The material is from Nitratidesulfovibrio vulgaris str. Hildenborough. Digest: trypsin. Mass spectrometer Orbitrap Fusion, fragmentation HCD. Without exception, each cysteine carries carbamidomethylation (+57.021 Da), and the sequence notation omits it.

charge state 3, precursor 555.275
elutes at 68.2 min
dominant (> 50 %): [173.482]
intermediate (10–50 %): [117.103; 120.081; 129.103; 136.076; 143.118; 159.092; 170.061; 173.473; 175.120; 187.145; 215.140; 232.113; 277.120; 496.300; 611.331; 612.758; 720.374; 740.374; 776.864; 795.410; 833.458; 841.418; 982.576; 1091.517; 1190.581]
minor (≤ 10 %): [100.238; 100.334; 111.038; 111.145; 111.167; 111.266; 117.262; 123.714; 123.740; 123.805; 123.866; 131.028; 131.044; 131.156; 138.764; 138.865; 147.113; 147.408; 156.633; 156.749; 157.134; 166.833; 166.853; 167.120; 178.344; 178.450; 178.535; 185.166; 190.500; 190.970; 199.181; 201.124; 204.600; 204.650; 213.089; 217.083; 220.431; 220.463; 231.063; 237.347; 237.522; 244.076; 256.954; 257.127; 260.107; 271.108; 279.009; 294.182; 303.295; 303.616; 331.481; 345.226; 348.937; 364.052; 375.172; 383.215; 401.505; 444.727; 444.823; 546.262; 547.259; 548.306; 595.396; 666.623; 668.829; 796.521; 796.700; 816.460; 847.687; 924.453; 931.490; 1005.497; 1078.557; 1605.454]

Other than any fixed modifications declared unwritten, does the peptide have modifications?
No modifications to list.

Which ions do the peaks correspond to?
175.120 = y1 +R; 383.215 = y3 +AH; 496.300 = y4 +L; 611.331 = y5 +D; 740.374 = y6 +E; 841.418 = y7 +T; 1091.517 = y9 +SY; 546.262 = y9^2; 1190.581 = y10 +V; 260.107 = b2 +VC; 924.453 = b8; 232.113 = a2; 375.172 = int CTI; 136.076 = Y immonium

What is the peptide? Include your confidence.
- VCTIVSYTEDLAHR 99%

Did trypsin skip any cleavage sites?
There are none.